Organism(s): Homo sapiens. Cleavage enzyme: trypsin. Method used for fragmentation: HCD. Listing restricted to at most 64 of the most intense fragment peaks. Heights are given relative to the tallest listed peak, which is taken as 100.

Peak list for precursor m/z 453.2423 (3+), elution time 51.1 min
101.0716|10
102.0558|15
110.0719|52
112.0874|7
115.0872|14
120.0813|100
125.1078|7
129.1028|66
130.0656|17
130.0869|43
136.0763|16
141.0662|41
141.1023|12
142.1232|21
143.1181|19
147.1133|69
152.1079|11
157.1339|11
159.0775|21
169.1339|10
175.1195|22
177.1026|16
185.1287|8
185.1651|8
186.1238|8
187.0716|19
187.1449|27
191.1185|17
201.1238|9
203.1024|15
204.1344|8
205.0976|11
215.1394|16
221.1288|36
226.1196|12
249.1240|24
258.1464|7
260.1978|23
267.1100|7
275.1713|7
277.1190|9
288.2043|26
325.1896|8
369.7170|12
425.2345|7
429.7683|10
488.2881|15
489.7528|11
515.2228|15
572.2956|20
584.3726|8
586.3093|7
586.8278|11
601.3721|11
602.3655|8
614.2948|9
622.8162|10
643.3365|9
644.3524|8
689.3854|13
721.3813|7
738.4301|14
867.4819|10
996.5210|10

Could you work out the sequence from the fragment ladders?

With a charge of 3+, the precursor at m/z 453.2423 amounts to 1356.705 Da as a neutral molecule.

The y series is read from the C-terminus and starts from water plus a proton (19.018):
y1 147.1133: +128.0955 = K
y2 260.1978: +113.0845 = L/I
y4 488.2881: +228.0903 = a mass that would fit M + P, or N + N
y5 601.3721: +113.0840 = L/I
y6 738.4301: +137.0580 = H
y7 867.4819: +129.0518 = E
y8 996.5210: +129.0391 = E
Delta (MH+ - last y): 361.19 = a gap (residues unknown)

Combined: [gap 361.19]EEHL[gap 228.0903]LK. These steps give only the mass of each gap. Leu and Ile weigh the same, so both are written L.

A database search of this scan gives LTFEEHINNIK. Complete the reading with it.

The gap of 361.19 is LTF, calculated 361.200.
The gap of 228.0903 is NN, calculated 228.086.
The whole peptide comes to 1356.704 Da, against 1356.705 measured.

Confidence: 0.99
Explained peaks: 102.0558: E immonium, 110.0719: H immonium, 120.0813: F immonium, 129.1028: y1-H2O, 130.0869: y1-NH3, 147.1133: y1, 187.1449: a2, 215.1394: b2, 221.1288: int. TF-CO, 249.1240: int. TF, 260.1978: y2, 267.1100: int. EH, 277.1190: int. FE, 369.7170: y6^2+, 425.2345: y7-H2O^2+, 488.2881: y4, 489.7528: y8-H2O^2+, 572.2956: y9^2+, 601.3721: y5, 622.8162: y10^2+, 738.4301: y6, 867.4819: y7, 996.5210: y8